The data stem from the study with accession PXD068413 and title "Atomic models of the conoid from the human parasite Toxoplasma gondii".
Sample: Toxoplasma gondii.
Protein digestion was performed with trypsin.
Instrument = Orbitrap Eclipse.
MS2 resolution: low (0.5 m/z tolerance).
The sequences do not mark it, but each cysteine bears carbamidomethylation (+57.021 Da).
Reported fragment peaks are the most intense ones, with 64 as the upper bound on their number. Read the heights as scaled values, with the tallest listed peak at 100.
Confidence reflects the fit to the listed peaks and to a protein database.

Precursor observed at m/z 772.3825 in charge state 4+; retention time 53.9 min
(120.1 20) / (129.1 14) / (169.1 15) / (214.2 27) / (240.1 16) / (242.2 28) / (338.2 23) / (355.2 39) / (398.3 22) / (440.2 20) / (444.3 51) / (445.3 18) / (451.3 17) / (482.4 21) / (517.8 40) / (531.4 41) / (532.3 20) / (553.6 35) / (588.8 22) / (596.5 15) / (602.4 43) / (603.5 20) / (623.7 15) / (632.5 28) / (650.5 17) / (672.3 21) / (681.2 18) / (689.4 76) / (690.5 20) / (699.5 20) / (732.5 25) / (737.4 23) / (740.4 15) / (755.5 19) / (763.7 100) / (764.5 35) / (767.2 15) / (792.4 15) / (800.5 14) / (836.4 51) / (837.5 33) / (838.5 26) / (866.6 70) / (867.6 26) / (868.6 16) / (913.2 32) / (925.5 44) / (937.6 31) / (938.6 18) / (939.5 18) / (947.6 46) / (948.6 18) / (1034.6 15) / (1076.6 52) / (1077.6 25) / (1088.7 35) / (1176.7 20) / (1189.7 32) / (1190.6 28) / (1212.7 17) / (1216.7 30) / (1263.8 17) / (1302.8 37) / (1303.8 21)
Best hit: ERPAPVSEPAAASPSVGAEASSTTFSASPATR
Probability: 99%
Next best: none
Elemental formula: C130H208N38O49
Theoretical neutral mass: 3085.4952 Da
Precursor mass error: +1.8 ppm
Bond coverage: 16 of 31
Protein match: Dihydrolipoamide acetyltransferase component of pyruvate dehydrogenase complex (TGME49_319920, A0A125YJJ9)
Location: 163-194
Taxon: Toxoplasma gondii
Measured neutral mass: 3085.501 Da
Annotated peaks: 120.1 is imm(F); 355.2 is a3; 444.3 is y4; 445.3 is y4 M+1; 482.4 is b9^2+; 517.8 is b10^2+; 531.4 is y5; 532.3 is y5 M+1; 553.6 is b11^2+; 588.8 is b12^2+; 602.4 is y6; 603.5 is y6 M+1; 632.5 is b13^2+ or b6-18; 650.5 is b6; 681.2 is b14^2+; 689.4 is y7; 690.5 is y7 M+1; 737.4 is b7; 836.4 is y8; 837.5 is y8 M+1; 866.6 is b8; 867.6 is b8 M+1; 937.6 is y9; 938.6 is y9 M+1; 1034.6 is b10; 1176.7 is b12; 1212.7 is y12; 1263.8 is b13